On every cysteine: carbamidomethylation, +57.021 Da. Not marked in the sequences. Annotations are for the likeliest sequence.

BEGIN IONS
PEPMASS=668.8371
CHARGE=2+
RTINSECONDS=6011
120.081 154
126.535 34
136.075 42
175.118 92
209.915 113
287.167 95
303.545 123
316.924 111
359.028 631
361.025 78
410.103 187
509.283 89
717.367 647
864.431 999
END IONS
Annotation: y_1 (175.118); y_6 (717.367); y_7 (864.431); F immonium (120.081)
First choice: (pyro)-QTLFFSATWPR
Probability correct: 0.90
Alternative assignments: none found
Matched intensity: 56% | Bonds covered: 3 of 10 | From protein: RNA helicase (CHLRE_01g021600v5, A0A2K3E652) | Organism: Chlamydomonas reinhardtii | Precursor neutral mass: 1335.660 Da

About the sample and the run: The material is from Chlamydomonas reinhardtii. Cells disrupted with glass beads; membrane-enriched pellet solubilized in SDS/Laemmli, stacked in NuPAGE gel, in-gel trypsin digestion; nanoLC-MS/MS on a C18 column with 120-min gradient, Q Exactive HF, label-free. Recorded for this sample: material: cells, membrane-enriched pellet; treatment: UV-B; time: 16 h; medium: High Salt Medium. Digested with trypsin. The mass spectrometer was Q Exactive HF.